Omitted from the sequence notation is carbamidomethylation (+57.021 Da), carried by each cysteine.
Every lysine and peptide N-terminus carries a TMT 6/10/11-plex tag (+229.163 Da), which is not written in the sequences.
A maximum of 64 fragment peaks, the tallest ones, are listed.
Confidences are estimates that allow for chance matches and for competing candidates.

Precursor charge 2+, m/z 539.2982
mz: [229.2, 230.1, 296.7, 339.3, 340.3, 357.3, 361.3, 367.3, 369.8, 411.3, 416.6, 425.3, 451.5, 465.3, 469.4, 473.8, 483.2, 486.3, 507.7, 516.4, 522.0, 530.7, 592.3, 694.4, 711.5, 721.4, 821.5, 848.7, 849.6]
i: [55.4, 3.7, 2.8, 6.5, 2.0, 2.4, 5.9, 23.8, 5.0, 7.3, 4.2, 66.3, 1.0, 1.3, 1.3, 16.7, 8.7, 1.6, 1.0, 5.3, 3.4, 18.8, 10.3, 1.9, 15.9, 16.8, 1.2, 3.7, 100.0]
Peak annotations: 229.2 y2, 357.3 y3, 711.5 y6, 367.3 b1, 592.3 b3, 721.4 b4, 361.3 b4++, 849.6 b5, 425.3 b5++, 473.8 b6++, 530.7 prec-H2O++
Peptide candidates:
* HPQEQPL: 99%
Mods: only the fixed ones
Elemental formula: C45[13C]4H77N12[15N]O14
Theoretical neutral mass: 1076.5817 Da
Bond coverage: 5 of 6
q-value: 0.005
Protein: Proline-rich protein 4 (PRR4, Q16378)
Residues: 127-133
Organism: Homo sapiens
Observed mass: 1076.582 Da
Cleavage: one end was not made by the enzyme
Residues whose order the peaks leave open: P2-Q3

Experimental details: Taxonomy: Homo sapiens. Sample details: material: bronchoalveolar lavage fluid supernatant; mixed groups: active TB pretreatment and end of treatment in one TMT set; extract: albumin and IgG depleted, C18 StageTip fractionated peptides; fraction: fraction 1. The peptides result from digestion with trypsin. Fragment spectra were generated by CID and measured on Orbitrap Fusion Lumos. Fragment m/z values are accurate only to about 0.5.